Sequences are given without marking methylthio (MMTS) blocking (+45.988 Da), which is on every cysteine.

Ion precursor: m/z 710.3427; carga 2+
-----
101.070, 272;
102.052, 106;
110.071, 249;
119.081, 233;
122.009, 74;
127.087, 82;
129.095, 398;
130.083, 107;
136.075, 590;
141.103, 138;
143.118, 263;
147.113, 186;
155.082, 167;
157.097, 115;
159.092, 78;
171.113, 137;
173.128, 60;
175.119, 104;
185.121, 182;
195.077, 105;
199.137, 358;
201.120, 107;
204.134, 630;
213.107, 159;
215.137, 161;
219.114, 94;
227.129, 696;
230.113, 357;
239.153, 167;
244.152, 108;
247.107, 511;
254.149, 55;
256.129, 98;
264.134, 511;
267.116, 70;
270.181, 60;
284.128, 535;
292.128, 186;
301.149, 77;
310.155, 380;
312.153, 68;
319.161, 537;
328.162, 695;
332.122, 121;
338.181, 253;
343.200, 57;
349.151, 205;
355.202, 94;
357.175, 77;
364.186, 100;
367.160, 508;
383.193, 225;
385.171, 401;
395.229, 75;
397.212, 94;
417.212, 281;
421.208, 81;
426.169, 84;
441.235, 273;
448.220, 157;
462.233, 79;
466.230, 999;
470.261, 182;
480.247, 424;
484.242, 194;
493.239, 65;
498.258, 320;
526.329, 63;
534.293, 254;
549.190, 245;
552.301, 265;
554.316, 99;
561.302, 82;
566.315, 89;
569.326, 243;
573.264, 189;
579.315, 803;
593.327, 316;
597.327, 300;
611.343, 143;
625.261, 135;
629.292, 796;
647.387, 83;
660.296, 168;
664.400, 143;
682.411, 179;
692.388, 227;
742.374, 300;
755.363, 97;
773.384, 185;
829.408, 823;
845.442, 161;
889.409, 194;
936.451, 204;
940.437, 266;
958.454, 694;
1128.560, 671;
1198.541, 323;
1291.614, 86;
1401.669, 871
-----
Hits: {"QYGLESLYFDGK": "99%"}
Precursor mass error: -0.7 ppm
Backbone bonds with an ion: 11 of 11
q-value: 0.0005
Termini: one end was not made by the enzyme
Annotated peaks: 147.113 [y_1 +K] | 204.134 [y_2 +G] | 319.161 [y_3 +D] | 466.230 [y_4 +F] | 629.292 [y_5 +Y] | 742.374 [y_6 +L] | 829.408 [y_7 +S] | 958.454 [y_8 +E] | 1128.560 [y_10 +GL] | 1291.614 [y_11 +Y] | 292.128 [b_2 +QY] | 349.151 [b_3 +G] | 462.233 [b_4 +L] | 301.149 [y_3-18] | 448.220 [y_4-18] | 940.437 [y_8-18] | 332.122 [b_3-17] | 573.264 [b_5-18] | 660.296 [b_6-18] | 773.384 [b_7-18] | 936.451 [b_8-18] | 1198.541 [b_10-18] | 101.070 [a_1] | 264.134 [a_2] | 364.186 [SLY internal] | 426.169 [YFD internal] | 136.075 [imm(Y)]

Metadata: Sample species: Acipenser baerii. The protease used was trypsin. Mass spectrometer used: Orbitrap Exploris 480.